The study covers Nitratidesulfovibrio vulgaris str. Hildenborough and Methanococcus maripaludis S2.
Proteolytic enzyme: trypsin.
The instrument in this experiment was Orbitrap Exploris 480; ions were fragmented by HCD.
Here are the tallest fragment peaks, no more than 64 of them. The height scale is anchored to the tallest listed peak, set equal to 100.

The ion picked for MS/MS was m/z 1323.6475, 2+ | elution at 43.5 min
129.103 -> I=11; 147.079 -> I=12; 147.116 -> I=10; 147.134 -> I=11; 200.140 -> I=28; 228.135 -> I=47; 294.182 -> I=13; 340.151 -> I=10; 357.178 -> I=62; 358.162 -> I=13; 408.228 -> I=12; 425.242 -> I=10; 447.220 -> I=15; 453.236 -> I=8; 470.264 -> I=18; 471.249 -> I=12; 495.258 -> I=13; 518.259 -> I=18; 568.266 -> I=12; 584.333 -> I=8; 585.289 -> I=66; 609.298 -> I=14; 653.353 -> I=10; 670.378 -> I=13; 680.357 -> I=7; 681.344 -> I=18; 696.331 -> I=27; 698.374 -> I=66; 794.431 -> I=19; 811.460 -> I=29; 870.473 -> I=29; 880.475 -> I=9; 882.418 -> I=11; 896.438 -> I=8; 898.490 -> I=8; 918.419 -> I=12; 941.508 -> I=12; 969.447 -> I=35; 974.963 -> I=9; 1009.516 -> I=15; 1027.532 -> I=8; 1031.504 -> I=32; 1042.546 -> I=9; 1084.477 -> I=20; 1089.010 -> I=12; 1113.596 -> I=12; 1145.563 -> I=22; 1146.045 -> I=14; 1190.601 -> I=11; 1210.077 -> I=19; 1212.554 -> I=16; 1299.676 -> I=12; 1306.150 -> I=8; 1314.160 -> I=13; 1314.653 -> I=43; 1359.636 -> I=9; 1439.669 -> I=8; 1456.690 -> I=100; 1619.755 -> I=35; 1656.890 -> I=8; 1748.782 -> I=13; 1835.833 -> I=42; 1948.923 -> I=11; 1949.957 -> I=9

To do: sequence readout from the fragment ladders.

For the precursor at m/z 1323.6475 in charge state 2+, the neutral mass is 2645.280 Da.

For the y series, read from the C-terminus and start from water plus a proton (19.018):
y1 147.116: +128.098 = K
y2 294.182: +147.066 = F
y3 408.228: +114.046 = N
y4 495.258: +87.030 = S
y5 609.298: +114.040 = N
y6 696.331: +87.033 = S
y7 882.418: +186.087 = W
y8 969.447: +87.029 = S
y9 1084.477: +115.030 = D
y10 1212.554: +128.077 = K
y11 1359.636: +147.082 = F
y12 1456.690: +97.054 = P
y13 1619.755: +163.065 = Y
y14 1748.782: +129.027 = E
y15 1835.833: +87.051 = S
y16 1948.923: +113.090 = L/I
Subtract the last y ion from the whole peptide (MH+): 697.36 = a stretch that the mass alone does not identify

b series (read from the N-terminus; start 1.007, a proton):
b2 228.135: +227.128 = a gap that fits A + R, or L/I + N, or Q + V (order open)
b3 357.178: +129.043 = E
b4 470.264: +113.086 = L/I
b5 585.289: +115.025 = D
b6 698.374: +113.085 = L/I
b7 811.460: +113.086 = L/I
b8 898.490: +87.030 = S
b9 1027.532: +129.042 = E
b10 1190.601: +163.069 = Y

These steps get as far as [227.128]ELDLLSEYPFKDSWSNSNFK, leaving the gaps open. Mass does not tell L from I, so L stands for either.

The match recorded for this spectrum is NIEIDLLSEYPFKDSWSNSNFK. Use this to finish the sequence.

227.128 Da is NI, whose residues add up to 227.127.
Peptide mass: 2645.265 Da (calculated).

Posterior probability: 0.99
Peak assignments:
- 147.116: y_1+ +K
- 294.182: y_2+ +F
- 408.228: y_3+ +N
- 495.258: y_4+ +S
- 609.298: y_5+ +N
- 696.331: y_6+ +S
- 882.418: y_7+ +W
- 969.447: y_8+ +S
- 1084.477: y_9+ +D
- 1212.554: y_10+ +K
- 1359.636: y_11+ +F
- 1456.690: y_12+ +P
- 1619.755: y_13+ +Y
- 1748.782: y_14+ +E
- 1835.833: y_15+ +S
- 918.419: y_15++
- 1948.923: y_16+ +L
- 974.963: y_16++
- 1031.504: y_17++ +L
- 1089.010: y_18++ +D
- 1145.563: y_19++ +I
- 1210.077: y_20++ +E
- 228.135: b_2+ +NI
- 357.178: b_3+ +E
- 470.264: b_4+ +I
- 585.289: b_5+ +D
- 698.374: b_6+ +L
- 811.460: b_7+ +L
- 898.490: b_8+ +S
- 1027.532: b_9+ +E
- 1190.601: b_10+ +Y
- 129.103: y_1-H2O+
- 1439.669: y_12-NH3+
- 340.151: b_3-NH3+
- 453.236: b_4-NH3+
- 568.266: b_5-NH3+
- 680.357: b_6-H2O+
- 681.344: b_6-NH3+
- 794.431: b_7-NH3+
- 880.475: b_8-H2O+
- 1009.516: b_9-H2O+
- 200.140: a_2+
- 670.378: a_6+
- 1314.653: prec-H2O++
- 358.162: int(EID)
- 471.249: int(IEID)